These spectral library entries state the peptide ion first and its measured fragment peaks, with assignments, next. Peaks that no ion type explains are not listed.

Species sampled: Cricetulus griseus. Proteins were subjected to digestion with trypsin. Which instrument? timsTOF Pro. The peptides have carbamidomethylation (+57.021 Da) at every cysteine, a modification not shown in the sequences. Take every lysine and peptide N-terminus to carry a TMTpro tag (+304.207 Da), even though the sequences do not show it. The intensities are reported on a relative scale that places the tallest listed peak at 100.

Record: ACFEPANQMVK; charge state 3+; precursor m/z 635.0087
120.081 <84> F immonium, 376.251 <16> b1
451.318 <55> y1, 508.287 <8> a2
536.280 <58> b2, 550.388 <44> y2
655.353 <23> a3, 681.430 <22> y3
683.348 <52> b3, 784.396 <27> a4
792.455 <5> y4-17, 812.391 <100> b4
909.440 <8> b5
How sure: 99%

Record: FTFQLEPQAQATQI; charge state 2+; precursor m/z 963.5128
297.155 <3> internal-PQA, 361.208 <4> y3
425.213 <12> internal-PQAQ, 496.252 <8> internal-PQAQA
542.298 <5> y5-18, 614.318 <3> y6-17
700.397 <6> b3, 828.454 <14> b4
856.453 <16> y8, 941.539 <22> b5
1042.595 <3> a6, 1070.584 <100> b6
1366.735 <4> b9, 1367.738 <5> b9 13C
1565.836 <19> b11, 1666.894 <8> b12
How sure: 99%